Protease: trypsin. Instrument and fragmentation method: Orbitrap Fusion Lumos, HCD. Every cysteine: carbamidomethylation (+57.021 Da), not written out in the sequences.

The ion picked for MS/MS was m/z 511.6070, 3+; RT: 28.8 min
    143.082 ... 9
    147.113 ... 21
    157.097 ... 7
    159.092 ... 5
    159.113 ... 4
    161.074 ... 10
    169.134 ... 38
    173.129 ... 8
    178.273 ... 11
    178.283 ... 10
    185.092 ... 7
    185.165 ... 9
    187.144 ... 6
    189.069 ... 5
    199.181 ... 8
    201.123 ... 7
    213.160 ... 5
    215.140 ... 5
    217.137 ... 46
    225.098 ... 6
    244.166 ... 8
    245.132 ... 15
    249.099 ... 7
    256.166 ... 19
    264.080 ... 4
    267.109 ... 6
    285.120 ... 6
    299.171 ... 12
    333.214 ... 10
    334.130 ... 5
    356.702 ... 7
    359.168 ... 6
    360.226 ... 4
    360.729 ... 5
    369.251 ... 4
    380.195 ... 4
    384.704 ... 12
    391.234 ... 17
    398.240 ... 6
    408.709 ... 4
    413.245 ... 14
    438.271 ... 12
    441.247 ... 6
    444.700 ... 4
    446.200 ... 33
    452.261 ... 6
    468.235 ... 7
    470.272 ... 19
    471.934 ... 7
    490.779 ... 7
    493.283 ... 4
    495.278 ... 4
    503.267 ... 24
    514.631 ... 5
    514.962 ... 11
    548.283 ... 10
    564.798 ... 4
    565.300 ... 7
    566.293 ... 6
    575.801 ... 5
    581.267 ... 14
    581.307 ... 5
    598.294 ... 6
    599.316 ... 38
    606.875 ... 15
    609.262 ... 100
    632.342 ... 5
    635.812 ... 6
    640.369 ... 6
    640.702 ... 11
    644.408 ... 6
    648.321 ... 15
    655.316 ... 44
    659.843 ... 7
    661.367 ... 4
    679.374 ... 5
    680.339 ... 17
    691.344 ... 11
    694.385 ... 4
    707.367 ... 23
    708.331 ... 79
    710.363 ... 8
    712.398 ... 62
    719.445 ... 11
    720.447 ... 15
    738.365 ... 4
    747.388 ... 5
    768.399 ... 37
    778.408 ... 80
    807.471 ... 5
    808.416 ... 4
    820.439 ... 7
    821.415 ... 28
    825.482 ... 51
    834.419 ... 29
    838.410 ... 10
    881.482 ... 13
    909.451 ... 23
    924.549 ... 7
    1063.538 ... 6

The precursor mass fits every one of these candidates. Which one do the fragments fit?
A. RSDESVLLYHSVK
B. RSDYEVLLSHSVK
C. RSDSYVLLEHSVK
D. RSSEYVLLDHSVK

C
Matching the b and y ions to the spectrum gives 5 for A, 5 for B, 15 for C and 4 for D.

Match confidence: 99%
What each peak is: 147.113 (y1), 333.214 (y3), 356.702 (y6²⁺), 359.168 (b3), 380.195 (internal LEH), 413.245 (y7²⁺), 446.200 (b4), 452.261 (y4-H2O), 470.272 (y4), 581.267 (a5), 581.307 (y5-H2O), 599.316 (y5), 609.262 (b5), 635.812 (b11-NH3²⁺), 680.339 (y12-NH3²⁺), 694.385 (y6-H2O), 708.331 (b6), 712.398 (y6), 807.471 (y7-H2O), 821.415 (b7), 825.482 (y7), 924.549 (y8), 1063.538 (b9)